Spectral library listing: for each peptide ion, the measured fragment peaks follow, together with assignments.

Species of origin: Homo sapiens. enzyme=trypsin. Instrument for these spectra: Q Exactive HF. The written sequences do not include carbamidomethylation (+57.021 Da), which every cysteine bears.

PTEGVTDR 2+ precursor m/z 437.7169
70.066 100 = P immonium
77.830 1
84.082 1
86.097 2
102.055 1 = E immonium
103.953 3
107.722 1
112.088 1 = R-NH3 immonium
116.071 2
126.092 2
129.102 3
143.415 1
171.113 30 = a2
171.128 2
175.119 25 = y1
181.097 11 = b2-H2O
199.108 18 = b2
203.103 2 = int TE-CO
216.249 1
231.099 1 = int TE
235.144 1
310.140 8 = b3-H2O
328.149 2 = b3
374.169 2 = y3-NH3
391.193 7 = y3
490.262 4 = y4
547.284 23 = y5
658.312 2 = y6-H2O
676.326 21 = y6
777.373 8 = y7
Confidence: 0.99